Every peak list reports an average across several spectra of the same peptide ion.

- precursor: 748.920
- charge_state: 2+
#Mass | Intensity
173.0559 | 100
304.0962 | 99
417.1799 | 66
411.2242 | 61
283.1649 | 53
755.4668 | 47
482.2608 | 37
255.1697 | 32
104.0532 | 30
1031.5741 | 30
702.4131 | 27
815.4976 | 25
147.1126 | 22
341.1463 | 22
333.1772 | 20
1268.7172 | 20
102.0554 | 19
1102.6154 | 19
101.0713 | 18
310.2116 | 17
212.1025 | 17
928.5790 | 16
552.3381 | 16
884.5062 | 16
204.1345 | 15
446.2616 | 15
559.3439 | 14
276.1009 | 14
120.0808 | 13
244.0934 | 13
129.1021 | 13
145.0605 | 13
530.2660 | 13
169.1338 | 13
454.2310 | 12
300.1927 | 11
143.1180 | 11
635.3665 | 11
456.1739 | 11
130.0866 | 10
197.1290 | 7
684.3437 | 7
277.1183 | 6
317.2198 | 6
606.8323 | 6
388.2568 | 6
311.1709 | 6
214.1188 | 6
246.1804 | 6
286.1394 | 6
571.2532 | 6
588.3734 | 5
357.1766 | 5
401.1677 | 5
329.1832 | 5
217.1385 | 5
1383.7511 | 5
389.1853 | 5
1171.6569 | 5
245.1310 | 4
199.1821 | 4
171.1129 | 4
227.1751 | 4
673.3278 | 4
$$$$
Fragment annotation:
m/z 147.1126: y1 +K
m/z 246.1804: y2 +V
m/z 317.2198: y3 +A
m/z 388.2568: y4 +A
m/z 588.3734: y6 +SL
m/z 702.4131: y7 +N
m/z 815.4976: y8 +L
m/z 928.5790: y9 +L
m/z 1171.6569: y11 +NE
m/z 1268.7172: y12 +P
m/z 1383.7511: y13 +D
m/z 129.1021: y1-H2O
m/z 130.0866: y1-NH3
m/z 300.1927: y3-NH3
m/z 102.0554: imm E
Best candidate: IDPNELLNSLAAVK
How sure: good
Bonds covered: 11 of 13; Protein match: DNA-binding protein H-NS (hns, P0ACF8); Protein positions: 70-83; Order taken from the database: N4-E5, S9-L10

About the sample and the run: Taxonomy: Escherichia coli. Peptide fragmentation: HCD.